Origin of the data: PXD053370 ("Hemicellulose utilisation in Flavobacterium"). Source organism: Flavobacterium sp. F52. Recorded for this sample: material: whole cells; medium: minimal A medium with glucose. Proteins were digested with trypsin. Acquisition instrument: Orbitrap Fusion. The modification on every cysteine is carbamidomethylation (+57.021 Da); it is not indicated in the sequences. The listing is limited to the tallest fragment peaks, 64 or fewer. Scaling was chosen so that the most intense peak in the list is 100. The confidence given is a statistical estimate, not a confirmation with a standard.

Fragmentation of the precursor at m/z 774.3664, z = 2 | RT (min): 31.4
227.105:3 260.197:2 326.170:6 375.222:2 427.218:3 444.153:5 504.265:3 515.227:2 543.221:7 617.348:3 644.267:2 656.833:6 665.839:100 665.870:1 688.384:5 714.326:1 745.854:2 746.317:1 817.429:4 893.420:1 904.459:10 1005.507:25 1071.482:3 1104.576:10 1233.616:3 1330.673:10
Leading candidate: GCPEVTSEALEDLK
Confidence: very strong
Modifications: only the fixed ones
Calculated mass: 1546.7185 Da
Precursor mass error: -0.2 ppm
Cleavages seen: 12 of 13
Measured neutral mass: 1546.718 Da
Peak identities: {"665.839": "y12^2", "1005.507": "y9", "1330.673": "y12", "904.459": "y8", "1104.576": "y10", "543.221": "b5", "326.170": "internal-PEV", "656.833": "y12-H2O^2", "444.153": "b4", "688.384": "y6", "817.429": "y7", "504.265": "y4", "427.218": "internal-PEVT", "617.348": "y5", "1233.616": "y11", "644.267": "b6", "515.227": "a5", "745.854": "y13^2", "375.222": "y3", "260.197": "y2"}